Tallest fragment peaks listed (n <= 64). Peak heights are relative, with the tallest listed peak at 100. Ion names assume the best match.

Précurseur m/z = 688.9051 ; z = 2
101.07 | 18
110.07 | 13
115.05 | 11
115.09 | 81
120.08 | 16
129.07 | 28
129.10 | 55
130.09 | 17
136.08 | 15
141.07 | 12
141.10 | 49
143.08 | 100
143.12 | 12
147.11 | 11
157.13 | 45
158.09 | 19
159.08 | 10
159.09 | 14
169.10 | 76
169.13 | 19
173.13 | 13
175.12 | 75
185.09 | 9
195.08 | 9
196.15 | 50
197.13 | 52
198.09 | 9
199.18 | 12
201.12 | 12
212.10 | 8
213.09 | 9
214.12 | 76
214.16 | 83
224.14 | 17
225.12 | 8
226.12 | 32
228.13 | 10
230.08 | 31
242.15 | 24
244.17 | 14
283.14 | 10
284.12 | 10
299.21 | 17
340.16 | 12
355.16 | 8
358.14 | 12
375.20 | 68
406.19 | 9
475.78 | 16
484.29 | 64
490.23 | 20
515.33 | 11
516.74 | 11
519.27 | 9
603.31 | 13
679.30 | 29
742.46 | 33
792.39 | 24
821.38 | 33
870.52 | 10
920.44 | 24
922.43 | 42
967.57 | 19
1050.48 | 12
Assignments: 101.07 (a(1)), 158.09 (y(1)-NH3), 175.12 (y(1)), 214.16 (a(2)), 224.14 (b(2)-H2O), 225.12 (b(2)-NH3), 228.13 (int(GAV)), 242.15 (b(2)), 283.14 (int(PQG)), 475.78 (y(9)-NH3++), 484.29 (y(9)++), 515.33 (y(4)), 742.46 (y(7)), 870.52 (y(8)), 967.57 (y(9))
Assignment: QIPAPQGAVLVQR
ID confidence: secure, 99%
Modifications: none | Molecular formula: C61H105N19O17 | Calculated monoisotopic mass: 1375.7936 Da | Error: +1.5 ppm | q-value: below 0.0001 | Neutral mass: 1375.796 Da

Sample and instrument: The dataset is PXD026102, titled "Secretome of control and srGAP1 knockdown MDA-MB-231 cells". Taxonomy: Homo sapiens. Proteolytic enzyme: trypsin. Measured on Q Exactive HF.